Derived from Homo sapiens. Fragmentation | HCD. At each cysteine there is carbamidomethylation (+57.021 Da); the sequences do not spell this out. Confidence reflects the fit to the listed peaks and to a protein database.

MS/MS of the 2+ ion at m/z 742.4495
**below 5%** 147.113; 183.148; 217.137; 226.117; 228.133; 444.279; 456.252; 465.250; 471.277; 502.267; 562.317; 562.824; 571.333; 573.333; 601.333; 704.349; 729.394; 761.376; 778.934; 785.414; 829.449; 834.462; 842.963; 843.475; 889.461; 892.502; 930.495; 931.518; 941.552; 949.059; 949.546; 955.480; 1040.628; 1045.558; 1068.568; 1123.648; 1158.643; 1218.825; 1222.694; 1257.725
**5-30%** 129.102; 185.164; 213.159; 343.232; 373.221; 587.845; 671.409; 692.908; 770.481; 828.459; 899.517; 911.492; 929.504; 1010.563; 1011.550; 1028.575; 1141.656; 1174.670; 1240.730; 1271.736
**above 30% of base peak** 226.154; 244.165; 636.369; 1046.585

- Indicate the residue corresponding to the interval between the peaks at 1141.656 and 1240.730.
  The distance between the peaks is 99.074, which fits the residue mass of valine (V), 99.068.

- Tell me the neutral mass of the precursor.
  First m/z − 1.00728, then × 2: 1482.884 Da.

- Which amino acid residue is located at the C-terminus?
  K (lysine).

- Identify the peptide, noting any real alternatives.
  VLPKFEVQVTVPK
Posterior probability: 99%

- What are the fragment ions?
  147.113 = y1, 244.165 = y2, 343.232 = y3, 444.279 = y4, 671.409 = y6, 770.481 = y7, 899.517 = y8, 1046.585 = y9, 1174.670 = y10, 587.845 = y10^2, 1271.736 = y11, 636.369 = y11^2, 692.908 = y12^2, 213.159 = b2, 941.552 = b8, 471.277 = b8^2, 1040.628 = b9, 1141.656 = b10, 571.333 = b10^2, 1240.730 = b11, 129.102 = y1-H2O, 226.154 = y2-H2O, 1028.575 = y9-H2O, 1123.648 = b10-H2O, 562.824 = b10-NH3^2, 185.164 = a2, 228.133 = int(VQ), 373.221 = int(PKF), 502.267 = int(PKFE), 601.333 = int(PKFEV), 729.394 = int(PKFEVQ)

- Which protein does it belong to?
  Alpha-2-macroglobulin (A2M, P01023), residues 225 to 237.

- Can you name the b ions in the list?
  b2, b8, b9, b10 and b11.